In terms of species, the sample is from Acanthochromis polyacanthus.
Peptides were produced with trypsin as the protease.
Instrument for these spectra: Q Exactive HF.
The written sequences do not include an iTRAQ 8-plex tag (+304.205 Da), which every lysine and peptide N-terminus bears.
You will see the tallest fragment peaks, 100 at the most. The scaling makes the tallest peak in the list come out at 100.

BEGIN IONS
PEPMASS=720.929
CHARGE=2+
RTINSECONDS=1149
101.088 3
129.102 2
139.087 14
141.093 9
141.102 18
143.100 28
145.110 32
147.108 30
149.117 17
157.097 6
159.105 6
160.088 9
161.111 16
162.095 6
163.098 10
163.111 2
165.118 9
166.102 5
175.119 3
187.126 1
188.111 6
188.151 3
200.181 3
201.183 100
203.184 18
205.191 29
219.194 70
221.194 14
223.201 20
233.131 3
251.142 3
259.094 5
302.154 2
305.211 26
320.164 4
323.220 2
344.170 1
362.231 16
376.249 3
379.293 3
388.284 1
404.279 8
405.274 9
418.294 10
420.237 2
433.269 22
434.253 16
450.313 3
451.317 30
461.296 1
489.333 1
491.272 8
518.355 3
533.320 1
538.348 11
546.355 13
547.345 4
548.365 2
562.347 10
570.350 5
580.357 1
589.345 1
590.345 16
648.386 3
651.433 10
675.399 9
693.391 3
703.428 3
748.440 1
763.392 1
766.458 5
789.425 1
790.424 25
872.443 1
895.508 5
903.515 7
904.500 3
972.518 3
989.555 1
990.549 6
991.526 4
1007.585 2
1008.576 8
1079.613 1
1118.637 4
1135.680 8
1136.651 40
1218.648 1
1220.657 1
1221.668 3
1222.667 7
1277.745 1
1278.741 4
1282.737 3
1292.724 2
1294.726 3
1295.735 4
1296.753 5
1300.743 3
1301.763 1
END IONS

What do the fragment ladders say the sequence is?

Neutral mass 1439.843 Da (precursor m/z 720.929, 2+).

y-ion ladder, read starting at the C-terminus, from H2O plus a proton (19.018):
y1 451.317: +432.299 = K(+304.21)
y2 538.348: +87.031 = S
y3 651.433: +113.085 = L/I
y4 766.458: +115.025 = D
y5 895.508: +129.050 = E
y6 1008.576: +113.068 = L/I
y7 1079.613: +71.037 = A
The whole peptide (MH+) lies 361.24 above the last y ion, matching G with the terminal +304.21

From a start of one proton (1.007), the b ions read from the N-terminal end:
b1 362.231: +361.224 = G with the terminal +304.21
b2 433.269: +71.038 = A
b3 546.355: +113.086 = L/I
b4 675.399: +129.044 = E
b5 790.424: +115.025 = D
b6 903.515: +113.091 = L/I
b7 990.549: +87.034 = S
From the end of the b ladder to the whole peptide (MH+, less water): 432.29 = K(+304.21)

Matched to GALEDISK, 1439.845 Da calc. Note that the steps do not separate L from I.

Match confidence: high
Assignments: 305.21 intact tag, 362.23 b1, 405.27 a2, 433.27 b2, 451.32 y1, 518.36 a3, 538.35 y2, 546.36 b3, 651.43 y3, 675.40 b4, 748.44 y4-H2O, 766.46 y4, 790.42 b5, 895.51 y5, 903.52 b6, 972.52 b7-H2O, 990.55 b7, 1008.58 y6, 1079.61 y7